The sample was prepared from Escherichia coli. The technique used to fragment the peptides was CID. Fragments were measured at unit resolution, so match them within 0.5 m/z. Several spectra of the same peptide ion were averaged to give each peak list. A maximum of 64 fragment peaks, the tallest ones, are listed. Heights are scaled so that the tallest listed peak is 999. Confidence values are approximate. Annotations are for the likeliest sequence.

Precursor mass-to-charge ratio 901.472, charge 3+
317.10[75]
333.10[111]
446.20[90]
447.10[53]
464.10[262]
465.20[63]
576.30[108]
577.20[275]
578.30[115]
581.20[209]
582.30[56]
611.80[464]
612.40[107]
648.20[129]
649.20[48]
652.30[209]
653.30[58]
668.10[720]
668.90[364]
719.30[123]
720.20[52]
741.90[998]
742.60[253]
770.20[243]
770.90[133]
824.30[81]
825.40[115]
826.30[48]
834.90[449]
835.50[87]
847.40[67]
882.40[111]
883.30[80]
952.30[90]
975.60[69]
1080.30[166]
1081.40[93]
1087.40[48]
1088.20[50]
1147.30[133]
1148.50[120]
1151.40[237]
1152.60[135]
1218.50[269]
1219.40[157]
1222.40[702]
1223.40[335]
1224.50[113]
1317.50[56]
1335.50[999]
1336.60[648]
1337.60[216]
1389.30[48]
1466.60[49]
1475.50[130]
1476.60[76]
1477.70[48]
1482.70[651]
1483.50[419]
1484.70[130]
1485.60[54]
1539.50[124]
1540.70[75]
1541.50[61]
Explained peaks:
mz,ion
581.20,b6+
652.30,b7+
824.30,b9+
952.30,b10+
1080.30,b11+
1151.40,b12+
576.30,b12++
1222.40,b13+
611.80,b13++
1335.50,b14+
668.10,b14++
1482.70,b15+
741.90,b15++
1539.50,b16+
770.20,b16++
834.90,b17++
1317.50,b14-H2O+
825.40,b17-H2O++ or y24-H2O+++
653.30,b7+ isotope
1081.40,b11+ isotope
1152.60,b12+ isotope
1223.40,b13+ isotope
1336.60,b14+ isotope
1483.50,b15+ isotope
1540.70,b16+ isotope
Top hit: IPISGIAGDQQAALFGQLC[Carbamidomethyl]VKEGMAK (high, 90%)
PTMs: carbamidomethylation on C19
Explained intensity: 65%
Cleavages seen: 11 of 25
Source protein: Glycerol kinase (glpK, P0A6F3)